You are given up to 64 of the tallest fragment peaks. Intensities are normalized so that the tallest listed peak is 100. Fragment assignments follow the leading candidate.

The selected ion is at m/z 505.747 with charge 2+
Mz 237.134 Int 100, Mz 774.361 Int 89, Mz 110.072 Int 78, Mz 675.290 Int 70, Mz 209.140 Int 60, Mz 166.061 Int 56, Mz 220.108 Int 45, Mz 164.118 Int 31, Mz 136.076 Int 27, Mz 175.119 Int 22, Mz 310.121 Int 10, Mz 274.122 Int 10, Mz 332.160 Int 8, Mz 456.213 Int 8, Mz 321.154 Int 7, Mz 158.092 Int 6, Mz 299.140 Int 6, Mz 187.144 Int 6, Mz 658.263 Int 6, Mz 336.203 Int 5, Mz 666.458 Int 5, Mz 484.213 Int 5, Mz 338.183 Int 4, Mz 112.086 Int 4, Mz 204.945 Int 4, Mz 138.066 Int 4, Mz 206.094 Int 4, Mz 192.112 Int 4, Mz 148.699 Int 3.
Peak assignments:
ion	m/z
b2	237.134
y5	774.361
Imm-H	110.072
y4	675.290
a2	209.140
Imm-Y	136.076
y1	175.119
internal VC[Propionamide]	274.122
y6^2+	456.213
y2-17	321.154
y1-17	158.092
y4-17	658.263
b3	336.203
y2	338.183
Imm-R-17	112.086
Possible peptides: {"VHVC[Propionamide]YYR": "75%"}
Neutral mass: 1009.479 Da

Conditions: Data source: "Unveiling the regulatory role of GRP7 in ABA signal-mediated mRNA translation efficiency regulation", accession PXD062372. Sample organism: Arabidopsis thaliana. Sample conditions: material: seedlings, 3 days old; strain: Col-0; genotype: pACTIN2::FLAG-eL18y transgenic; extract: anti-FLAG immunoprecipitate; method: in-gel digest, nanoLC-MS/MS Q Exactive. Protease: trypsin. Fragmentation | HCD.